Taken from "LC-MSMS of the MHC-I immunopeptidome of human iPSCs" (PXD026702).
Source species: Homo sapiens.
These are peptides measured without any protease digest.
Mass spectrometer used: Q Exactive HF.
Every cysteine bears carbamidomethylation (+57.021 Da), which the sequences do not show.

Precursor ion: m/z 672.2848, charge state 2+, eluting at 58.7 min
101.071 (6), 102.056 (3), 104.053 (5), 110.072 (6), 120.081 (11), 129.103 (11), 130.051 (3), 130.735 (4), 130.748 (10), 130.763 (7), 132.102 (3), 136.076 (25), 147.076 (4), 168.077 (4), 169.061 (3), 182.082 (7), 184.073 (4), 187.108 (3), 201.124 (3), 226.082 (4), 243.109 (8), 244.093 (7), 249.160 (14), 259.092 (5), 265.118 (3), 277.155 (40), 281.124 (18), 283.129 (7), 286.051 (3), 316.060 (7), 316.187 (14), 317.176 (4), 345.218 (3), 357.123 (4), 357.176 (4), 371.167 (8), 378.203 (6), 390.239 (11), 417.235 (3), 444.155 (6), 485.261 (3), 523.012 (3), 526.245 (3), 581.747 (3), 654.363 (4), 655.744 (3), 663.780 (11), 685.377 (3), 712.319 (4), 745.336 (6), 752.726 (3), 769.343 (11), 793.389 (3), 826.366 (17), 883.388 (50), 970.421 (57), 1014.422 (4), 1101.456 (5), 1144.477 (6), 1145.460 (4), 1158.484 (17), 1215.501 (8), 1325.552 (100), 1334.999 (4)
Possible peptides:
#1 QGGMSGGGWRGMY (secure, 99%)
Elemental formula: C56H82N18O17S2
Precursor error: +0.3 ppm
Matched intensity: 41%
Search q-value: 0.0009
From protein: Heterogeneous nuclear ribonucleoprotein H3 (HNRNPH3, P31942)
Organism: Homo sapiens
Observed mass: 1342.555 Da
Order not fixed by the main ion series: R10-M12
Peak assignments: {"101.071": "a(1)+", "104.053": "immonium M", "136.076": "immonium Y", "168.077": "b(2)-H2O+", "169.061": "b(2)-NH3+", "182.082": "y(1)+", "226.082": "b(3)-NH3+", "243.109": "b(3)+", "357.123": "b(4)-NH3+", "444.155": "b(5)-NH3+", "526.245": "y(4)+", "581.747": "b(12)++", "712.319": "y(5)+", "769.343": "y(6)+", "826.366": "y(7)+", "883.388": "y(8)+", "970.421": "y(9)+", "1014.422": "b(11)-NH3+", "1101.456": "y(10)+", "1144.477": "b(12)-H2O+", "1145.460": "b(12)-NH3+", "1158.484": "y(11)+", "1215.501": "y(12)+"}